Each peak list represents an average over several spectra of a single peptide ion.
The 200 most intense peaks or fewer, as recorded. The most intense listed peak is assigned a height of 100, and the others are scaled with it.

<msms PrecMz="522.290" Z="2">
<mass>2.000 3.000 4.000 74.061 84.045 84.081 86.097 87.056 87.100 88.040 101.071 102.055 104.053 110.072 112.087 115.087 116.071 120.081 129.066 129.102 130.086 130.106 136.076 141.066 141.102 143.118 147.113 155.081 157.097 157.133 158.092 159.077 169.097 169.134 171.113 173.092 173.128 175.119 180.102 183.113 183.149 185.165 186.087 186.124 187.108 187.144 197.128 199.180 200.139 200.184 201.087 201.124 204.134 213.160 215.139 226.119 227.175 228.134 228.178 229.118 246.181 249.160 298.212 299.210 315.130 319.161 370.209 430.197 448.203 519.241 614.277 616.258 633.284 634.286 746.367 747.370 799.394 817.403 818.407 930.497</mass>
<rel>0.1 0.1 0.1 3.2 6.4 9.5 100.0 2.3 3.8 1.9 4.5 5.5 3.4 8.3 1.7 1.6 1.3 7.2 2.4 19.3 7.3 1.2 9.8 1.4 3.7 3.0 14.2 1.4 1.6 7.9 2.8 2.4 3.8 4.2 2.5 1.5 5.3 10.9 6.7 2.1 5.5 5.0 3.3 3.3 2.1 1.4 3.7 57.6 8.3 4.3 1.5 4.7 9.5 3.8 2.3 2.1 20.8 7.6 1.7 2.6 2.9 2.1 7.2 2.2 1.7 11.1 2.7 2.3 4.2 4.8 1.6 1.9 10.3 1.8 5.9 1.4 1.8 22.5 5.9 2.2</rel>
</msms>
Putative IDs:
1) LIAINAEN[+0.9840]GK | firm, 99%
Calculated mass: 1042.5659 Da
Intensity explained: 73%
Bond coverage: 9 of 9
Source protein: Quinoprotein glucose dehydrogenase (gcd, P15877)
Protein positions: 299-308
Protein's organism: Escherichia coli
Explained peaks:
84.045	immonium E-18
84.081	immonium K-17
86.097	immonium L/I
87.056	immonium N
87.100	immonium L/I 13C
102.055	immonium E
129.102	y1-18
130.086	y1-17
130.106	y1-18 13C
147.113	y1
158.092	internal NA-28
173.092	internal AE-28
186.087	internal NA
186.124	y2-18
187.108	y2-17
199.180	a2
200.139	internal IN-28
200.184	a2 13C
201.087	internal AE
204.134	y2
227.175	b2
228.134	internal IN
228.178	b2 13C
298.212	b3
299.210	b3 13C
315.130	internal NAE
319.161	y3
370.209	internal AINA
430.197	y4-18
448.203	y4
519.241	y5
616.258	y6-17
633.284	y6
634.286	y6 13C
746.367	y7
747.370	y7 13C
799.394	y8-18
817.403	y8
818.407	y8 13C
930.497	y9

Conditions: Species: Escherichia coli. The peptide ions were fragmented by HCD.